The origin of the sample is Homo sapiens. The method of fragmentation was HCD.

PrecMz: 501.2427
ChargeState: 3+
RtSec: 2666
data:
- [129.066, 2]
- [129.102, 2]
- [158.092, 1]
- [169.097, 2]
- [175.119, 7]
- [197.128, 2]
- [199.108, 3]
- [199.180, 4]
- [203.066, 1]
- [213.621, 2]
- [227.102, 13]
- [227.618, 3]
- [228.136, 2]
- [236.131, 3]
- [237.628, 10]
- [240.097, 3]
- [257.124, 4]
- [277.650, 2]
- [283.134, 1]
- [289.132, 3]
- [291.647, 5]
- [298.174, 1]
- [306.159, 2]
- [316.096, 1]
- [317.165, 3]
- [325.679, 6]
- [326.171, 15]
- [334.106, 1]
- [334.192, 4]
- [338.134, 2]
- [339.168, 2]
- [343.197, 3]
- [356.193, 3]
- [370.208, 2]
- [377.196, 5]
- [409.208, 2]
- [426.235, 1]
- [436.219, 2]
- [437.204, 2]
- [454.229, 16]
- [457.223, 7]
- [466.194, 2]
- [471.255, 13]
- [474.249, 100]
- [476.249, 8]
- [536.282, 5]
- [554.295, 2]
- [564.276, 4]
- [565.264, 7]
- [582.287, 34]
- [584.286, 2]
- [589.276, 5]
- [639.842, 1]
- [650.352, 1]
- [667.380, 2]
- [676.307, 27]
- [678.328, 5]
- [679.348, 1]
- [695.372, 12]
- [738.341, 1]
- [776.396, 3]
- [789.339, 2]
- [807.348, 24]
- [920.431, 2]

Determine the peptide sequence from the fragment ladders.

The precursor is at m/z 501.2427, its charge is 3+, and its neutral mass is 1500.706 Da.

Reading from the C-terminal end, the y series starts at water plus a proton (19.018):
y1 175.119: +156.101 = R
y2 306.159: +131.040 = M
y3 377.196: +71.037 = A
y4 474.249: +97.053 = P
y5 589.276: +115.027 = D
y6 676.307: +87.031 = S
y7 807.348: +131.041 = M
y8 920.431: +113.083 = L/I
What remains between the final y ion and the whole peptide (MH+)? 581.28 = an open gap

Beginning at a proton (1.007), read the b ions from the N-terminus:
b2 227.102: +226.095 = maybe E + P; order not shown
b3 326.171: +99.069 = V
b4 454.229: +128.058 = Q
b5 582.287: +128.058 = Q
b6 695.372: +113.085 = L/I

These steps get as far as [gap 226.095]VQQLMSDPAMR, leaving the gaps open. Any L could be I.

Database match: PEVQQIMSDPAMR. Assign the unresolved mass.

PE weighs 226.095, for the gap of 226.095.
Peptide mass: 1500.706 Da (calculated).

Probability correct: 0.99
Fragment annotation: 158.092 [y1-NH3] | 169.097 [PA internal] | 175.119 [y1] | 199.108 [a2] | 203.066 [SD internal] | 227.102 [b2] | 228.136 [VQ internal] | 237.628 [y4++] | 257.124 [QQ internal] | 289.132 [y2-NH3] | 298.174 [a3] | 306.159 [y2] | 316.096 [MSD-H2O internal] | 326.171 [b3] | 334.106 [MSD internal] | 356.193 [VQQ internal] | 370.208 [QQI internal] | 377.196 [y3] | 426.235 [a4] | 436.219 [b4-H2O] | 437.204 [b4-NH3] | 454.229 [b4] | 457.223 [y4-NH3] | 474.249 [y4] | 554.295 [a5] | 564.276 [b5-H2O] | 565.264 [b5-NH3] | 582.287 [b5] | 589.276 [y5] | 667.380 [a6] | 676.307 [y6] | 695.372 [b6] | 789.339 [y7-H2O] | 807.348 [y7] | 920.431 [y8]